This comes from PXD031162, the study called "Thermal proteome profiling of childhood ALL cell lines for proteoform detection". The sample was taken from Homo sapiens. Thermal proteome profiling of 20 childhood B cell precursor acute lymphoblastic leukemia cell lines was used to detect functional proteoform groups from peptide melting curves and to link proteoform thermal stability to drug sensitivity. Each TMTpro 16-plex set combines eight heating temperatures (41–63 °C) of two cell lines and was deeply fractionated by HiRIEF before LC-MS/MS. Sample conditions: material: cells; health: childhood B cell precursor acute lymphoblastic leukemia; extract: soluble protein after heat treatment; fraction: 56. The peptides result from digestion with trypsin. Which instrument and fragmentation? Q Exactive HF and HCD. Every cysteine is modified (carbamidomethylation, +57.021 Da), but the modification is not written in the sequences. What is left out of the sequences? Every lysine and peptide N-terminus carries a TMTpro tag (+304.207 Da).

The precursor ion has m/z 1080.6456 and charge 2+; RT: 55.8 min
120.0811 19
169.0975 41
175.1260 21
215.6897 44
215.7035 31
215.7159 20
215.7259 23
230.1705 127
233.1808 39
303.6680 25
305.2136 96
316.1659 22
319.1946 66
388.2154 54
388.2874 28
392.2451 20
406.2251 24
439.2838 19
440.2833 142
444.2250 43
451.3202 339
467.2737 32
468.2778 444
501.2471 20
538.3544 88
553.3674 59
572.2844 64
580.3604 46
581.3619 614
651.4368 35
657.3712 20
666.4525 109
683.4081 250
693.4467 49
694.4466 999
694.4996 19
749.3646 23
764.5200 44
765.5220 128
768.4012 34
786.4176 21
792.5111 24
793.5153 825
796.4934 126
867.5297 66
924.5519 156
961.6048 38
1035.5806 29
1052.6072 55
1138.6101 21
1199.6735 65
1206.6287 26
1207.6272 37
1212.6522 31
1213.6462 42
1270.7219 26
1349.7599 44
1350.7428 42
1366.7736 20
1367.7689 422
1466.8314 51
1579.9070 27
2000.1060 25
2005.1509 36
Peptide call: YLLVPAFQGALTMK
Match probability: 99%
Precursor mass error: +4.3 ppm; Backbone bonds with an ion: 12 of 13; Organism: Homo sapiens; Neutral mass: 2159.277 Da; Stretches of unproven order: T12-M13
Marked peaks:
120.0811  Imm-F
169.0975  int(PA)
305.2136  intact tag
316.1659  int(PAF)
440.2833  a1
444.2250  int(PAFQ)
451.3202  y1
468.2778  b1
501.2471  int(PAFQG)
553.3674  a2
572.2844  int(PAFQGA)
581.3619  b2
666.4525  a3
683.4081  y3
694.4466  b3
765.5220  a4
793.5153  b4
796.4934  y4
867.5297  y5
924.5519  y6
961.6048  b6
1035.5806  y7-NH3
1052.6072  y7
1199.6735  y8
1270.7219  y9
1349.7599  y10-H2O
1350.7428  y10-NH3
1367.7689  y10
1466.8314  y11
1579.9070  y12